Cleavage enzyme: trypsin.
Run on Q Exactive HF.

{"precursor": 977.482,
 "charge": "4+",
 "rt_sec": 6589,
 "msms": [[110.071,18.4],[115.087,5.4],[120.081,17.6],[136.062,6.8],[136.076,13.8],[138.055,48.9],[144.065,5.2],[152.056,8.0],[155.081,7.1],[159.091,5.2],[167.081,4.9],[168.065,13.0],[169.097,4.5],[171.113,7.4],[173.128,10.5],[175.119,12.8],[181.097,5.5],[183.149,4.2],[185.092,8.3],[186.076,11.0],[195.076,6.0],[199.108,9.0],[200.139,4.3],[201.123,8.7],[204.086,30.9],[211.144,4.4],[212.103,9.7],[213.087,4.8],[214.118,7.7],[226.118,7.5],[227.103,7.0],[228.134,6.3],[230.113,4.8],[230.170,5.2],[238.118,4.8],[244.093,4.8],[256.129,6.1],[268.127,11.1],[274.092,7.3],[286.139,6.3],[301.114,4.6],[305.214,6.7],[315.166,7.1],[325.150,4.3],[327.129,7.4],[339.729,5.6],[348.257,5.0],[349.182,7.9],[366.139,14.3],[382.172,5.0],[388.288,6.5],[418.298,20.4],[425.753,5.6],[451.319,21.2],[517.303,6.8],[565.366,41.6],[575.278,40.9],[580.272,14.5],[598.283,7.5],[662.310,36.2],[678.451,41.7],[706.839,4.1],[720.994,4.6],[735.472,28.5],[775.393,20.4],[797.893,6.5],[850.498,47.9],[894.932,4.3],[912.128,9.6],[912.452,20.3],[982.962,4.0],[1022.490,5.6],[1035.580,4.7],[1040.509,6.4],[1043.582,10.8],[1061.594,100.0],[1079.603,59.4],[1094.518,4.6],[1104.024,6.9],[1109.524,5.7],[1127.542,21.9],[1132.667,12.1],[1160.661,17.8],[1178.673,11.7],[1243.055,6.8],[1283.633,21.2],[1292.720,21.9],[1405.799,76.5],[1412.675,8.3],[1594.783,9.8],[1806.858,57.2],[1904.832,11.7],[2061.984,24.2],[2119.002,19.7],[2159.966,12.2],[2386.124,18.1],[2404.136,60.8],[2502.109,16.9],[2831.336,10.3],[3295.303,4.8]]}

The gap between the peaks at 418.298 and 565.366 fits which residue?
The observed gap, 147.068, agrees with the residue mass of phenylalanine (F), 147.068.

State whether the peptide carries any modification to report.
Yes (a TMTpro tag on the N-terminus and phosphorylation on S20).

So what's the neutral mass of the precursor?
3905.899 Da, found by subtracting 1.00728 from the m/z and multiplying the difference by 4.

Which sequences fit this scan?
(tmtpro)-LFLGDQTVNLPTSGPGTPDS(ph)IEGVSQHLSPESSR
Assignment confidence: 0.99

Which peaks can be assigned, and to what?
110.071 (imm(H)), 120.081 (imm(F)), 155.081 (int(GP)), 167.081 (int(SP-H2O)), 171.113 (int(LG)), 173.128 (int(TV-CO)), 175.119 (y1), 181.097 (int(PT-H2O)), 183.149 (int(LP-CO)), 185.092 (int(SP)), 199.108 (int(PT)), 200.139 (int(NL-CO)), 201.123 (int(TV)), 211.144 (int(LP)), 212.103 (int(GPG)), 213.087 (int(PD)), 214.118 (int(VN)), 227.103 (int(PE)), 228.134 (int(NL)), 230.113 (int(QT)), 238.118 (int(PGT-H2O)), 244.093 (int(DQ)), 256.129 (int(PGT)), 286.139 (int(LGD)), 301.114 (int(GDQ)), 305.214 (tag ion), 315.166 (int(TVN)), 349.182 (y3), 418.298 (b1), 565.366 (b2), 575.278 (y5), 662.310 (y6), 678.451 (b3), 706.839 (y13++), 735.472 (b4), 775.393 (y7), 797.893 (y15-H3PO4++), 850.498 (b5), 912.452 (y8), 982.962 (y19-H3PO4++), 1040.509 (y9), 1061.594 (b7-H2O), 1079.603 (b7), 1109.524 (y10-H2O), 1127.542 (y10), 1160.661 (b8-H2O), 1178.673 (b8), 1243.055 (y24-NH3++), 1283.633 (y12), 1292.720 (b9), 1405.799 (b10), 1412.675 (y13), 1594.783 (y15-H3PO4), 1806.858 (y17-H3PO4), 1904.832 (y17), 2061.984 (y20-H3PO4), 2119.002 (y21-H3PO4), 2159.966 (y20), 2404.136 (y24-H3PO4), 2502.109 (y24)

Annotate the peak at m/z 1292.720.
Peak at m/z 1292.720, assigned b9: the first 9 residues (LFLGDQTVN), charge 1+.

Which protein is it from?
Bridge-like lipid transfer protein family member 1 (Bltp1, F1LVK0), residues 4316 to 4349; number of other genes with the same peptide: 1.

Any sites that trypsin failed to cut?
No.